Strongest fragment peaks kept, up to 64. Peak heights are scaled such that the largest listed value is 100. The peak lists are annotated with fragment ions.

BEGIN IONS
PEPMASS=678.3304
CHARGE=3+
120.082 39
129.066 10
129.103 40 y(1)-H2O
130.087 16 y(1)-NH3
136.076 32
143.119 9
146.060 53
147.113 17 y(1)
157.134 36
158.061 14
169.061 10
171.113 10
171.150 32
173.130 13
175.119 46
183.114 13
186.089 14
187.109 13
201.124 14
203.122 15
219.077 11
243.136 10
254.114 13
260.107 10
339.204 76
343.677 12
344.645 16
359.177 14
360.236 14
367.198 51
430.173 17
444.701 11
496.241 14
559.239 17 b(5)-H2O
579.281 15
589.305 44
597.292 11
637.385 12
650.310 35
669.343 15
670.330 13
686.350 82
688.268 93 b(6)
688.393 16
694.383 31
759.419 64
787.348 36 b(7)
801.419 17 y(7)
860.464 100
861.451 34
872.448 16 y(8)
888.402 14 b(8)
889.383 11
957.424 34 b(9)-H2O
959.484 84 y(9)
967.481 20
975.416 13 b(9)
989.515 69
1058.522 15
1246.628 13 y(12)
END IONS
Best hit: M(ox)LVGC(cam)E(-h2o)VTSVSATTTHVDK - doubtful
Measured neutral mass: 2031.969 Da

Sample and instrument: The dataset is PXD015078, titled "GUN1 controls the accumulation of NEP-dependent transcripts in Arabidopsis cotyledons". The sample derives from Arabidopsis thaliana. Sample details: strain: Col-0; genotype: wild type; material: seedlings (cotyledons); treatment: lincomycin; time: 6 days after sowing; extract: soluble protein fraction. Proteolysis: trypsin. Acquisition instrument: Q Exactive.